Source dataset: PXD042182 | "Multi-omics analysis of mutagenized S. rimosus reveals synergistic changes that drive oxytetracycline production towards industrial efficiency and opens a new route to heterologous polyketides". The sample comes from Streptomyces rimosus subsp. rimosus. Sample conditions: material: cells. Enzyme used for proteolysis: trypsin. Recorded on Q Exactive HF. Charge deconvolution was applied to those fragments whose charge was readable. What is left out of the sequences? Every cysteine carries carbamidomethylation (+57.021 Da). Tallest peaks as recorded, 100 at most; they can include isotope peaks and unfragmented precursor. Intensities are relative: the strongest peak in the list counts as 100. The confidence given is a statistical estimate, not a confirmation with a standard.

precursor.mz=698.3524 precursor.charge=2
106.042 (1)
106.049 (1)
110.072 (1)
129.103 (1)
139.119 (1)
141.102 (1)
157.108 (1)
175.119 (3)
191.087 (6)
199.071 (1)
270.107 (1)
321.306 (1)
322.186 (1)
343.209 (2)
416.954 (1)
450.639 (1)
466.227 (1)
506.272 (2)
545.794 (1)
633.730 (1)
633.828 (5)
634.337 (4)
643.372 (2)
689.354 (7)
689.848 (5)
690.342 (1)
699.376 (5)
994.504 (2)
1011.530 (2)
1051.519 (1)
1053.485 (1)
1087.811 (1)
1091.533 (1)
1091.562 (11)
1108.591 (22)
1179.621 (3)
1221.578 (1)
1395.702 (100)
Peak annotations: [(175.119, "y1"), (343.209, "y3"), (643.372, "y6"), (1011.530, "y10"), (506.272, "y10²⁺"), (1108.591, "y11"), (1179.621, "y12"), (633.828, "y13²⁺"), (1053.485, "b11"), (1221.578, "b13"), (157.108, "y1-H2O"), (994.504, "y10-NH3"), (1091.562, "y11-NH3"), (545.794, "y11-H2O²⁺"), (199.071, "b2-H2O"), (270.107, "b3-H2O"), (689.354, "p-H2O²⁺"), (1395.702, "p"), (466.227, "PPAAE internal")]
Plausible peptides:
#1 ESAPPAAESGRPAR (prob. 0.99)
Calculated mass: 1394.6902 Da
Precursor error: +0.0 ppm
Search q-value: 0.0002
Species: Streptomyces rimosus